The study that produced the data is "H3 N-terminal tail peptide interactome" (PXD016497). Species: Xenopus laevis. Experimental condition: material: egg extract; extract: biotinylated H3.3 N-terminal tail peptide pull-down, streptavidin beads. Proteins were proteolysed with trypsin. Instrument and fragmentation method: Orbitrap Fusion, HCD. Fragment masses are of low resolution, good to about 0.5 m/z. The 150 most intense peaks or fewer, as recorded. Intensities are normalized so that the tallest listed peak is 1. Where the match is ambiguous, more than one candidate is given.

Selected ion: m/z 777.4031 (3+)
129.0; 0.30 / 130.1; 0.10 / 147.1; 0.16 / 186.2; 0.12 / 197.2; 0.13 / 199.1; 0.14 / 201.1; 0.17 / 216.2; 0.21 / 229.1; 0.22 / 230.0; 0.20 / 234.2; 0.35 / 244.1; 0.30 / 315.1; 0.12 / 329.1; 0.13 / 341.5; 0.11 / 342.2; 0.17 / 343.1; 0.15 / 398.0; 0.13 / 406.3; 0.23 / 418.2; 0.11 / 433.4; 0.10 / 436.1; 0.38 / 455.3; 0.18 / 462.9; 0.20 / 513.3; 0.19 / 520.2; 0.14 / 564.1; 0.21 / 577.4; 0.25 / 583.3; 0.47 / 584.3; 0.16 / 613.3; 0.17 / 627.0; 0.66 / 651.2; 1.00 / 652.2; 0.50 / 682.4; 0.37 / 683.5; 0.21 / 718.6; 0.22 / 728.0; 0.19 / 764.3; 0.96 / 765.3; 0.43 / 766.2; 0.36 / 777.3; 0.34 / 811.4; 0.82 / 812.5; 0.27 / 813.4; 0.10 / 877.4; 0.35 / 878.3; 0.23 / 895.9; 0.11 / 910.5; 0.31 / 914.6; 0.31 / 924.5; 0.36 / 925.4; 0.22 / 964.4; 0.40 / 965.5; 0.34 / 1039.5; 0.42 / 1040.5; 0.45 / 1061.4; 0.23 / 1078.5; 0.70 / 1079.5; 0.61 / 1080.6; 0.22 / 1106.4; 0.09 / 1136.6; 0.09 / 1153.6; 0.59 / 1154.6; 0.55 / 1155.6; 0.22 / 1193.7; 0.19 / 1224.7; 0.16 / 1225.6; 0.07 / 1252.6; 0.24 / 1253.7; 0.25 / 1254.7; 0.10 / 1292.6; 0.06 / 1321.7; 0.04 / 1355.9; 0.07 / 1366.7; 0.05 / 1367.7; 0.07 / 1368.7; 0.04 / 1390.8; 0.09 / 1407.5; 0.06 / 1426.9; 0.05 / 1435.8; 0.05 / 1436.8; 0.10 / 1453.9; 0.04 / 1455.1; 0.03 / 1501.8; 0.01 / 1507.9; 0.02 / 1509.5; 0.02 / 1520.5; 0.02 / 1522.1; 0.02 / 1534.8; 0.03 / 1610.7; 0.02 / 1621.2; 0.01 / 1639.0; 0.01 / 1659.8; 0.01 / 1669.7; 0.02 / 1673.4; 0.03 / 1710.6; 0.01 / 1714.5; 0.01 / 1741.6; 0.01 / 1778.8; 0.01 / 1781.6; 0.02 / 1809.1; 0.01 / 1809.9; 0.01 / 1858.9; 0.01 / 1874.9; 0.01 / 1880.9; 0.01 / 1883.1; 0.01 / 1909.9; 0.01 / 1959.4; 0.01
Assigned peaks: 147.1: y1, 234.2: y2, 436.1: y4, 564.1: y5, 651.2: y6, 764.3: y7, 877.4: y8, 964.4: y9, 1078.5: y10, 342.2: b3, 455.3: b4, 583.3: b5, 682.4: b6, 811.4: b7, 406.3: b7 2+, 924.5: b8, 462.9: b8 2+, 1039.5: b9, 520.2: b9 2+, 1153.6: b10, 577.4: b10 2+, 1252.6: b11, 627.0: b11 2+, 1366.7: b12, 129.0: y1-H2O, 418.2: y4-H2O, 1061.4: y10-NH3, 1435.8: b13-H2O, 718.6: b13-H2O 2+, 584.3: b5 M+1, 652.2: y6 M+1, 683.5: b6 M+1, 765.3: y7 M+1, 812.5: b7 M+1, 878.3: y8 M+1, 925.4: b8 M+1, 1154.6: b10 M+1
Peptide: ANRLQVELDNVNSLLSQSDSK (confident, 99%)
Molecular formula: C96H164N30O37; Calculated monoisotopic mass: 2329.1874 Da; Precursor mass error: +0.0 ppm; Explained intensity: 62%; Backbone bonds with an ion: 17 of 20; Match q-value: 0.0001; Neutral mass: 2329.187 Da; Residues the ladder does not order: A1-R3, S18-D19